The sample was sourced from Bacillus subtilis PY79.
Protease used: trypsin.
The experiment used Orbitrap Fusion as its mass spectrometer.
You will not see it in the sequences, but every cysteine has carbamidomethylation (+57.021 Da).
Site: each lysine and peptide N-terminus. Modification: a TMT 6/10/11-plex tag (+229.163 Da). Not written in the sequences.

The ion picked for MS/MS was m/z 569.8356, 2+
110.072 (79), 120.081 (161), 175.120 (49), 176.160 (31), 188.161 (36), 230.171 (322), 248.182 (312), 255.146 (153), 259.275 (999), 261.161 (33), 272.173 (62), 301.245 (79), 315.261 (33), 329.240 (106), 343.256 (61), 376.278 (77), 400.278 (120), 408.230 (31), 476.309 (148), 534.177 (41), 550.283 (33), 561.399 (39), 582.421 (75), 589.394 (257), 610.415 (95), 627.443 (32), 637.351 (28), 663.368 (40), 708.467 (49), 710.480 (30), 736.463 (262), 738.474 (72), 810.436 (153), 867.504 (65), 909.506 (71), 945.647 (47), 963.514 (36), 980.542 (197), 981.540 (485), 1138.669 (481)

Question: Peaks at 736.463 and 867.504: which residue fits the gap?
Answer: The distance between the peaks is 131.041, which fits the residue mass of methionine (M), 131.040.

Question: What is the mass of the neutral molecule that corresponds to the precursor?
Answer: Computed: 1137.657 Da. Method: (m/z − 1.00728) × 2.

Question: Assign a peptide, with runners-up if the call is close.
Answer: VFIFMPR, 99%

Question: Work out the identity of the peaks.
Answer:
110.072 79 n/a
120.081 161 imm F
175.120 49 y1
176.160 31 n/a
188.161 36 n/a
230.171 322 intact tag
248.182 312 n/a
255.146 153 y2-NH3
259.275 999 n/a
261.161 33 n/a
272.173 62 y2
301.245 79 a1
315.261 33 n/a
329.240 106 b1
343.256 61 n/a
376.278 77 n/a
400.278 120 n/a
408.230 31 internal-FIF
476.309 148 b2
534.177 41 n/a
550.283 33 y4
561.399 39 a3
582.421 75 n/a
589.394 257 b3
610.415 95 n/a
627.443 32 n/a
637.351 28 n/a
663.368 40 y5
708.467 49 a4
710.480 30 n/a
736.463 262 b4
738.474 72 n/a
810.436 153 y6
867.504 65 b5
909.506 71 n/a
945.647 47 n/a
963.514 36 n/a
980.542 197 n/a
981.540 485 n/a
1138.669 481 precursor

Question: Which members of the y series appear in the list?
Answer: y1, y2, y4, y5 and y6.

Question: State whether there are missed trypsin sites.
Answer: No.

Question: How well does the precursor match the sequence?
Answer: Compared with the calculated m/z (569.8359), the error amounts to -0.5 ppm.

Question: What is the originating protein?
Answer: Acetyl-coenzyme A synthetase (acsA, P39062), residues 102 to 108.